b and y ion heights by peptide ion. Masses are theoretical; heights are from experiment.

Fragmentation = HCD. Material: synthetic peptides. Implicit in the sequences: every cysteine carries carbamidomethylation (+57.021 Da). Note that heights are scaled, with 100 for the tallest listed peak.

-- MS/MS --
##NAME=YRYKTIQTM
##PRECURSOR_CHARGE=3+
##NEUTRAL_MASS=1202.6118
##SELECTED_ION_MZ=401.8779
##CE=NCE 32
# M/Z	int	label
150.058	100	y1
251.106	28	y2
320.172	25	b2
356.692	15	b5++
413.235	26	b6++
483.235	15	b3
593.296	45	y5
611.330	36	b4
712.378	17	b5
825.462	5	b6

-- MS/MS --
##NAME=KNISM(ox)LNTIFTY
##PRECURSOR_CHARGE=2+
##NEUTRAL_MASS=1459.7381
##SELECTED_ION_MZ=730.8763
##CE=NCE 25
# M/Z	int	label
182.081	21	y1
283.129	94	y2
356.229	7	b3
430.197	31	y3
443.261	2	b4
459.739	23	b8++
516.281	13	b9++
589.816	12	b10++
590.297	9	b5
640.339	28	b11++
644.329	2	y5
703.381	9	b6
817.424	9	b7
918.471	27	b8
1031.555	100	b9
1178.624	64	b10
1218.608	2	y10
1279.672	7	b11

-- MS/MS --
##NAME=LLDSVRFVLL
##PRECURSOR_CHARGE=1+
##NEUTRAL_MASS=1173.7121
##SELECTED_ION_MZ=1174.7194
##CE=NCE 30
# M/Z	int	label
647.424	6	y5
684.404	23	b6
746.492	7	y6
831.472	8	b7
833.524	100	y7
930.541	7	b8
948.551	5	y8
1043.625	13	b9
1061.635	38	y9

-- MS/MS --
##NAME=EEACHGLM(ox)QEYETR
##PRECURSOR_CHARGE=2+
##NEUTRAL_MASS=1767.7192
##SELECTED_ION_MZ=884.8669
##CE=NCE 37
# M/Z	int	label
175.119	36	y1
259.092	31	b2
276.167	100	y2
330.130	7	b3
405.209	10	y3
568.273	37	y4
627.219	11	b5
640.290	28	y10++
684.241	24	b6
697.315	29	y5
797.325	8	b7
825.374	41	y6
972.409	8	y7
1142.515	27	y9

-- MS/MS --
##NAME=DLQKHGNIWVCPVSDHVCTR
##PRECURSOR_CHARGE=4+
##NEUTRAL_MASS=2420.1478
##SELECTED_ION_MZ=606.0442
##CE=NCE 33
# M/Z	int	label
175.119	5	y1
229.118	11	b2
276.167	2	y2
336.666	12	y5++
340.180	1	b6++
357.506	3	y9+++
394.179	2	y6++
397.201	17	b7++
410.850	3	y10+++
436.197	21	y3
437.695	20	y7++
453.743	9	b8++
487.230	14	y8++
535.266	26	y4
535.756	100	y9++
546.783	12	b9++
596.317	12	b10++
615.771	63	y10++
646.302	6	y16+++
665.306	12	y11++
672.325	37	y5
676.332	5	b11++
679.352	3	b6
689.000	1	y17+++
731.686	2	y18+++
758.345	9	y12++
787.352	14	y6
793.395	14	b7
874.384	60	y7
906.479	19	b8
973.452	11	y8
1070.505	54	y9
1092.558	2	b9
1191.627	1	b10
1230.535	10	y10
1329.604	1	y11

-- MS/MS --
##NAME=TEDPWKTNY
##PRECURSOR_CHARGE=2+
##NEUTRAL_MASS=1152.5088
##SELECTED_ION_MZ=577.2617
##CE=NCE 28
# M/Z	int	label
182.081	22	y1
231.098	100	b2
296.124	6	y2
346.124	71	b3
356.177	1	y5++
397.172	4	y3
404.703	43	y6++
429.703	1	b7++
443.177	3	b4
462.217	15	y7++
486.725	2	b8++
525.267	27	y4
526.738	1	y8++
629.257	2	b5
711.346	17	y5
757.352	3	b6
808.399	91	y6
858.399	7	b7
923.426	51	y7
972.442	9	b8
1052.468	2	y8

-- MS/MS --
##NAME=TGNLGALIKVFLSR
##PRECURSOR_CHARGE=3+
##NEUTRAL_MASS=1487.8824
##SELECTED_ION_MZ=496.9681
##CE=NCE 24
# M/Z	int	label
159.076	28	b2
273.119	25	b3
375.235	14	y3
375.237	14	y6++
386.203	8	b4
431.779	2	y7++
488.321	3	y8++
522.303	11	y4
523.840	10	y9++
552.350	100	y10++
608.892	48	y11++
621.372	15	y5
657.893	8	b13++
665.914	90	y12++
694.425	53	y13++
749.467	6	y6
862.551	2	y7
975.635	2	y8

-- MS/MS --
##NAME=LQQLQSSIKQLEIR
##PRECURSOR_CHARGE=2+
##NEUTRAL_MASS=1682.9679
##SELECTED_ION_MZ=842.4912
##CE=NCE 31
# M/Z	int	label
175.119	19	y1
242.150	81	b2
288.203	44	y2
370.208	91	b3
417.246	14	y3
483.293	22	b4
530.330	19	y4
537.319	1	y9++
601.349	10	y10++
611.351	7	b5
657.891	19	y11++
658.388	40	y5
698.383	4	b6
721.920	52	y12++
785.415	2	b7
785.949	17	y13++
786.483	50	y6
898.499	2	b8
899.567	22	y7
986.599	44	y8
1073.631	100	y9
1154.653	5	b10
1201.690	89	y10
1267.737	2	b11
1314.774	48	y11
1396.779	5	b12
1442.833	34	y12

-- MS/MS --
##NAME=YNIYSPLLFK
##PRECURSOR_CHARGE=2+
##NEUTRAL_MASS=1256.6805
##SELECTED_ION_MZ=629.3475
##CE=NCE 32
# M/Z	int	label
147.113	5	y1
278.114	100	b2
294.181	14	y2
309.205	1	y5++
352.721	1	y6++
391.198	9	b3
407.265	12	y3
434.252	1	y7++
520.349	2	y4
554.261	1	b4
617.402	30	y5
641.293	1	b5
704.434	34	y6
851.430	1	b7
867.497	40	y7
964.514	1	b8
980.582	21	y8
1094.625	5	y9

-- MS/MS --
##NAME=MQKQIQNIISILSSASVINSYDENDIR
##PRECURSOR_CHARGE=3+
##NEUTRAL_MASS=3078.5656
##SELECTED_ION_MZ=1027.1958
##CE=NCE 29
# M/Z	int	label
175.119	20	y1
260.106	12	b2
288.203	41	y2
388.201	5	b3
403.230	8	y3
436.226	5	b7++
492.768	18	b8++
516.260	9	b4
517.273	14	y4
549.310	12	b9++
592.826	25	b10++
629.344	13	b5
646.315	19	y5
649.368	19	b11++
705.911	21	b12++
749.427	13	b13++
757.403	9	b6
761.342	24	y6
828.461	3	b15++
871.445	8	b7
871.977	8	b16++
921.511	4	b17++
924.406	30	y7
978.053	2	b18++
984.530	16	b8
1011.438	42	y8
1097.614	19	b9
1125.481	80	y9
1184.646	10	b10
1238.565	100	y10
1297.730	13	b11
1337.633	24	y11
1410.814	9	b12
1424.665	45	y12
1495.702	14	y13
1582.734	12	y14
1669.766	15	y15
1782.850	4	y16

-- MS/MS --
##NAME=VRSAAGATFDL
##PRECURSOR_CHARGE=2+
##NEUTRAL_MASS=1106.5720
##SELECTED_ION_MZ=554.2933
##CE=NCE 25
# M/Z	int	label
132.102	25	y1
247.129	82	y2
256.177	4	b2
307.174	4	b7++
343.209	1	b3
357.698	19	b8++
394.197	19	y3
414.246	8	b4
431.233	6	b9++
485.283	19	b5
488.746	55	b10++
495.245	11	y4
542.305	11	b6
566.282	1	y5
613.342	81	b7
623.304	2	y6
694.341	3	y7
714.389	100	b8
852.410	1	y9
861.458	84	b9
976.485	62	b10
1008.511	1	y10

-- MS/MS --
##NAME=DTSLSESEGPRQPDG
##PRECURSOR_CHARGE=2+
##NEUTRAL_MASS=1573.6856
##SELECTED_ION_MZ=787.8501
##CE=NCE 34
# M/Z	int	label
191.066	6	y2
217.082	35	b2
288.119	48	y3
304.114	25	b3
416.178	4	y4
417.198	10	b4
504.230	8	b5
572.279	5	y5
633.273	3	b6
669.331	43	y6
726.353	100	y7
855.396	28	y8
942.428	66	y9
1071.470	37	y10
1158.502	95	y11
1159.523	58	b11
1271.586	10	y12
1287.581	7	b12
1358.618	6	y13

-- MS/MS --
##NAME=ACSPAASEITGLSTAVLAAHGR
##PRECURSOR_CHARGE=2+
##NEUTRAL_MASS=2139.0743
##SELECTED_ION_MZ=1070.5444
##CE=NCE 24
# M/Z	int	label
369.199	22	y3
440.236	30	y4
511.274	20	y5
624.358	27	y6
723.426	22	y7
774.309	25	b8
794.463	24	y8
895.511	29	y9
911.495	100	y19++
982.543	41	y10
1152.648	52	y12
1158.546	27	b12
1253.696	80	y13
1366.780	37	y14
1495.823	25	y15
1582.855	32	y16